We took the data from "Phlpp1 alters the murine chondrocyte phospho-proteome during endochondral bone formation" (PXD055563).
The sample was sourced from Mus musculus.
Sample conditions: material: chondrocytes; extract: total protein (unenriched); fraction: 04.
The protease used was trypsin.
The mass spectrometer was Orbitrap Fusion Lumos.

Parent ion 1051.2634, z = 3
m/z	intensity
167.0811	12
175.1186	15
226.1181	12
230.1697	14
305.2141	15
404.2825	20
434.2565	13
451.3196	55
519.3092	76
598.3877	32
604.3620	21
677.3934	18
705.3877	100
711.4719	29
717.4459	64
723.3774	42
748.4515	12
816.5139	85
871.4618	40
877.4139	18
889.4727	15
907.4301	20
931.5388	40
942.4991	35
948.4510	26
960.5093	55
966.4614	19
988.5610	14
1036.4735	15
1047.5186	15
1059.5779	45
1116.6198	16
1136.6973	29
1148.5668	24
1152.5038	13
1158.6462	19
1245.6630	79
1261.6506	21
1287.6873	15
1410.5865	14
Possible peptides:
1. (+304.21)-ELGLVDGQELAVADVTTPQTVLFK(+304.21) 99%
Mods: a TMTpro tag on the N-terminus and a TMTpro tag on K24 | Elemental formula: C130[13C]14H237N29[15N]4O44 | Calculated mass: 3150.7673 Da | Precursor error: +0.3 ppm | Intensity explained: 40% | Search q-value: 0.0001 | Neutral mass: 3150.768 Da | Residues whose order the peaks leave open: L2-G3, L10-T17, P18-V21
Assignments:
167.0811	12	unknown
175.1186	15	unknown
226.1181	12	unknown
230.1697	14	unknown
305.2141	15	intact tag
404.2825	20	unknown
434.2565	13	b1+
451.3196	55	y1+
519.3092	76	unknown
598.3877	32	y2+
604.3620	21	b3+
677.3934	18	unknown
705.3877	100	unknown
711.4719	29	y3+
717.4459	64	b4+
723.3774	42	unknown
748.4515	12	unknown
816.5139	85	b5+
871.4618	40	unknown
877.4139	18	unknown
889.4727	15	unknown
907.4301	20	unknown
931.5388	40	b6+
942.4991	35	unknown
948.4510	26	unknown
960.5093	55	unknown
966.4614	19	unknown
988.5610	14	b7+
1036.4735	15	unknown
1047.5186	15	unknown
1059.5779	45	unknown
1116.6198	16	b8+
1136.6973	29	y7+
1148.5668	24	unknown
1152.5038	13	unknown
1158.6462	19	unknown
1245.6630	79	b9+
1261.6506	21	unknown
1287.6873	15	unknown
1410.5865	14	unknown